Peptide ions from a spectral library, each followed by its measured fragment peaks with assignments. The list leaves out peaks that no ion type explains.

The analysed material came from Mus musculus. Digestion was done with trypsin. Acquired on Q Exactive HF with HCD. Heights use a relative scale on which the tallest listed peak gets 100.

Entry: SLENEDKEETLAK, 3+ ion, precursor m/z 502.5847
[
129.1026 37 (y1-H2O),
130.0866 17 (y1-NH3),
147.1130 19 (y1),
157.1339 2 (internal LA-CO),
173.1288 100 (a2),
185.1287 2 (internal LA),
187.1444 1 (internal TL-CO),
200.1396 3 (y2-H2O),
201.1237 15 (b2),
213.0875 2 (internal ET-H2O),
215.1393 6 (internal TL),
216.0983 2 (internal EN-CO),
218.1502 18 (y2),
226.0828 8 (internal EN-H2O),
231.0980 1 (internal ET),
240.1346 3 (internal KE-H2O),
243.1346 3 (internal LE),
244.0931 5 (internal EN),
244.1295 3 (internal DK),
258.1450 5 (internal KE),
331.2345 4 (y3),
342.1299 2 (internal EET-H2O),
360.1407 1 (internal EET),
432.2819 7 (y4),
522.7646 2 (y9-H2O^2),
543.3149 2 (y5-H2O),
561.3260 5 (y5),
588.7909 2 (y10^2),
644.3084 2 (y11-H2O^2),
653.3138 2 (y11^2),
672.3578 2 (y6-H2O),
690.3680 8 (y6),
818.4615 4 (y7),
933.4890 4 (y8),
1062.5337 2 (y9)
]
Match confidence: secure

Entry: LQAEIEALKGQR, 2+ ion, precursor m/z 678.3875
[
158.0925 2 (y1-NH3),
172.1081 3 (internal QA-CO),
173.0923 4 (internal AE-CO),
175.1192 21 (y1),
183.0768 5 (internal AE-H2O),
200.1032 7 (internal QA),
201.0873 11 (internal AE),
214.1551 5 (a2),
215.1393 6 (internal EI-CO),
225.1236 25 (b2-NH3),
242.1501 67 (b2),
243.1342 7 (internal EI),
296.1606 3 (b3-NH3),
303.1779 3 (y2),
311.1351 4 (internal QAE-H2O),
313.1872 23 (b3),
314.1711 12 (internal AEI),
329.1458 8 (internal QAE),
360.1991 23 (y3),
414.2348 3 (a4),
424.2195 4 (b4-H2O),
425.2034 10 (b4-NH3),
442.2301 11 (b4),
443.2135 4 (internal AEIE),
457.7765 4 (y8^2),
471.2687 3 (y4-NH3),
488.2946 21 (y4),
557.8146 4 (y10^2),
601.3788 19 (y5),
612.8381 5 (y11-H2O^2),
613.3336 7 (y11-NH3^2),
672.4162 46 (y6),
783.4483 6 (y7-H2O),
784.4321 4 (y7-NH3),
801.4589 66 (y7),
897.5175 3 (y8-NH3),
914.5433 46 (y8),
1025.5745 6 (y9-H2O),
1043.5853 34 (y9),
1097.5967 6 (y10-NH3),
1114.6229 100 (y10),
1225.6544 4 (y11-NH3)
]
Match confidence: secure

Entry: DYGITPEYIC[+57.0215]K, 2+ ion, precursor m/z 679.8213
[
129.1026 50 (y1-H2O),
130.0867 23 (y1-NH3),
136.0759 53 (immonium Y),
147.1131 29 (y1),
251.1029 100 (a2),
272.1611 8 (internal GIT),
279.0981 40 (b2),
289.1335 6 (y2-H2O),
307.1434 25 (y2),
328.1511 6 (internal TPE),
336.1192 41 (b3),
390.1665 25 (internal PEY),
420.2295 9 (y3),
491.2150 6 (internal TPEY),
503.2491 11 (internal PEYI),
583.2917 15 (y4),
809.3876 23 (y6),
910.4365 8 (y7)
]
Match confidence: secure

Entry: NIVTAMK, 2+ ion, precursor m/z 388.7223
[
129.1026 51 (y1-H2O),
130.0866 36 (y1-NH3),
147.1130 49 (y1),
200.1396 100 (a2),
228.1346 10 (b2),
254.1502 43 (internal VTA-H2O),
260.1426 7 (y2-H2O),
272.1610 9 (internal VTA),
278.1534 34 (y2),
310.1761 2 (b3-NH3),
327.2031 8 (b3),
349.1908 26 (y3),
450.2388 46 (y4),
531.2950 6 (y5-H2O),
549.3075 44 (y5),
662.3929 2 (y6)
]
Match confidence: secure

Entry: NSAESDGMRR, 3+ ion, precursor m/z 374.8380
[
112.0874 12 (immonium R-NH3),
158.0928 18 (y1-NH3),
174.0875 14 (a2),
175.1193 100 (y1),
202.0824 5 (b2),
251.6314 5 (y4-NH3^2),
260.1451 69 (y4^2),
314.1938 15 (y2-NH3),
345.1692 4 (internal GMR),
361.1743 19 (y6^2),
416.6907 15 (y7-H2O^2),
425.6959 23 (y7^2),
461.2154 8 (y8^2),
502.2568 18 (y4-NH3),
519.2825 5 (y4),
617.2861 13 (y5-NH3),
703.3315 5 (y6-H2O),
704.3148 11 (y6-NH3)
]
Match confidence: secure